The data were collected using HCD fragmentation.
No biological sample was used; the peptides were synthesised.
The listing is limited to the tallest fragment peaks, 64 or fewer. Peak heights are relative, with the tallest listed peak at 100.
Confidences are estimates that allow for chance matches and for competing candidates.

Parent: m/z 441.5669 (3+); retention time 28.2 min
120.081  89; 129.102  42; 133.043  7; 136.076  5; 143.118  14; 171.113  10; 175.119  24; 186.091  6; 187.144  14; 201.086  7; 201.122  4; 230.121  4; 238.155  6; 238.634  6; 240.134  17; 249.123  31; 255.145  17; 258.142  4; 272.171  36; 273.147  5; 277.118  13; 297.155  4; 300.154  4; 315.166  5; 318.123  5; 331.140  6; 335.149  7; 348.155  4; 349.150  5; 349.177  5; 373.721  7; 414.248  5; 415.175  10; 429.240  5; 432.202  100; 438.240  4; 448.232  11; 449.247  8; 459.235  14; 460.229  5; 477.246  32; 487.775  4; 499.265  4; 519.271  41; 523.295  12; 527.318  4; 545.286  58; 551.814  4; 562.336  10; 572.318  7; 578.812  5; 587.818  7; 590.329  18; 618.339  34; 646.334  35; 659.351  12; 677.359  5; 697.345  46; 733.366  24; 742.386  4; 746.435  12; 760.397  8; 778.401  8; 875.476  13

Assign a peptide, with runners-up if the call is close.
KFGGSLSTIC(+57.02)PR 99%

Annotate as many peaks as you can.
- imm(F), 120.081
- imm(C(cam)), 133.043
- y1, 175.119
- int(SL), 201.122
- b5-H2O^2, 230.121
- y2-NH3, 255.145
- y2, 272.171
- y4^2, 273.147
- int(GGSL), 315.166
- int(FGGS), 349.150
- y3-NH3, 415.175
- y3, 432.202
- a5, 449.247
- b5-H2O, 459.235
- b5, 477.246
- y4, 545.286
- a6, 562.336
- b6-H2O, 572.318
- b6, 590.329
- y5, 646.334
- b7-H2O, 659.351
- b7, 677.359
- y6, 733.366
- b8-H2O, 760.397

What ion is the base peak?
The signal at m/z 432.202 is annotated y3: the last 3 residues (CPR), charge 1+.

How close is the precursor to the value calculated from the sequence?
Expected m/z 441.5677; deviation -1.8 ppm.

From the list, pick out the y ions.
y1, y2, y3, y4, y5 and y6.